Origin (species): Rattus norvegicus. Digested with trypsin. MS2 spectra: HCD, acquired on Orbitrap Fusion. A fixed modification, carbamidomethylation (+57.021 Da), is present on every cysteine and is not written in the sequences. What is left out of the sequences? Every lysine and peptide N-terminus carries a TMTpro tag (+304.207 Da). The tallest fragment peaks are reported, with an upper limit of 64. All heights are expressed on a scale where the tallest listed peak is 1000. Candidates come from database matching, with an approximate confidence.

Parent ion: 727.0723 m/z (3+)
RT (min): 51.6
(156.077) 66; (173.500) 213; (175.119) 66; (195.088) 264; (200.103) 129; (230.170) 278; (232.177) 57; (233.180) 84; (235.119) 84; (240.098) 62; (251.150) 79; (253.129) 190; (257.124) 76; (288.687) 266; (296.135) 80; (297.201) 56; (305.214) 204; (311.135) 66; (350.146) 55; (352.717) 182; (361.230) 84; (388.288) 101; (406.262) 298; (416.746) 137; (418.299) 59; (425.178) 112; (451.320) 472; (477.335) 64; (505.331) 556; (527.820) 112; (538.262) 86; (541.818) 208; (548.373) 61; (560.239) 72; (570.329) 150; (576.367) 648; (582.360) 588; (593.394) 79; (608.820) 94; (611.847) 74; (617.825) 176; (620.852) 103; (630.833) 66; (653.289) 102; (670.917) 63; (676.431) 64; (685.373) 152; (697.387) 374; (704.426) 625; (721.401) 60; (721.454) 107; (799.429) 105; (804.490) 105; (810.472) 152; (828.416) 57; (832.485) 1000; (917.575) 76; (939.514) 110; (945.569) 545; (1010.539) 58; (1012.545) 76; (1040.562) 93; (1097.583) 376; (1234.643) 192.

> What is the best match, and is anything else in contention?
{"TVAQQIHGTEIDMK": 0.99}

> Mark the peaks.
y1 at 451.320 | y2 at 582.360 | y3 at 697.387 | y4 at 810.472 | y5 at 939.514 | y6 at 1040.562 | y7 at 1097.583 | y8 at 1234.643 | y8++ at 617.825 | b1 at 406.262 | b2 at 505.331 | b3 at 576.367 | b4 at 704.426 | b5 at 832.485 | b6 at 945.569 | b7++ at 541.818 | b8++ at 570.329 | b9++ at 620.852 | b10++ at 685.373 | b12++ at 799.429 | y8-H2O++ at 608.820 | b9-H2O++ at 611.847 | a2 at 477.335 | a3 at 548.373 | a4 at 676.431 | a5 at 804.490 | a6 at 917.575 | precursor-NH3+++ at 721.401 | int(HG) at 195.088 | int(AQ) at 200.103 | int(IH) at 251.150 | int(QQ) at 257.124 | int(HGT) at 296.135 | int(HGTE) at 425.178 | tag ion at 305.214

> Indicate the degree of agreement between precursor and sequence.
The error is -0.6 ppm, given a calculated m/z of 727.0727.

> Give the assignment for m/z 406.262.
The ion b1 accounts for m/z 406.262: the first residue (T), charge 1+.

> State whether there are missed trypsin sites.
No missed cleavages.

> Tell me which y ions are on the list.
y1, y2, y3, y4, y5, y6, y7 and y8.